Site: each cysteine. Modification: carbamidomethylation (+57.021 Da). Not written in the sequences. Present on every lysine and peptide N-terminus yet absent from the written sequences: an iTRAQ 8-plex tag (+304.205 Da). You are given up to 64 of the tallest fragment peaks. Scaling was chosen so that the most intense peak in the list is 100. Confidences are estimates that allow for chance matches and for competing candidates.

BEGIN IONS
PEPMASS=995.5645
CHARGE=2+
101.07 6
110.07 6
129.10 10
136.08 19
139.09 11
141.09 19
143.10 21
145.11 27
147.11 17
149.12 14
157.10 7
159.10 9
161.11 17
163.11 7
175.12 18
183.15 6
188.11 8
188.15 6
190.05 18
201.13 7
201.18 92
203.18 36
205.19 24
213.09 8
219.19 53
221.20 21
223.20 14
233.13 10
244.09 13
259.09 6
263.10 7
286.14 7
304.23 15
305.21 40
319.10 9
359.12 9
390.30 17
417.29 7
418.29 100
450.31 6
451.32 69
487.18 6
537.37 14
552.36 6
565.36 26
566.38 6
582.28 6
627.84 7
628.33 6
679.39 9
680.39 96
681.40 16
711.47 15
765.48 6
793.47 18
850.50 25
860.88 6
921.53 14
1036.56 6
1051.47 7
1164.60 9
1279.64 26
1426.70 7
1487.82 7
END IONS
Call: LFDLGANEDFIK (99%)
Formula: C78[13C]14H144N20[15N]2O26
Intensity explained: 43%
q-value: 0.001
Protein match: Clathrin heavy chain (CHC, B7G4Y3)
Taxon: Phaeodactylum tricornutum
Neutral mass: 1989.114 Da
Interpreted peaks:
mz,ion
451.32,y(1)
711.47,y(3)
418.29,b(1)
565.36,b(2)
680.39,b(3)
793.47,b(4)
850.50,b(5)
921.53,b(6)
1164.60,b(8)
1279.64,b(9)
1426.70,b(10)
390.30,a(1)
537.37,a(2)
286.14,DLG internal
359.12,NED internal
305.21,cleaved tag

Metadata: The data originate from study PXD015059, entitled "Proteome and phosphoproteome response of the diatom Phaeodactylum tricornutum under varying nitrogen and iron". organism=Phaeodactylum tricornutum. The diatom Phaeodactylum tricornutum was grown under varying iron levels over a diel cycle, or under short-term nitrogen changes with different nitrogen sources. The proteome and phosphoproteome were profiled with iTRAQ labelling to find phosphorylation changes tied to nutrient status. Recorded for this sample: material: cells. The enzyme used for digestion was trypsin. The instrument used was LTQ Orbitrap Velos.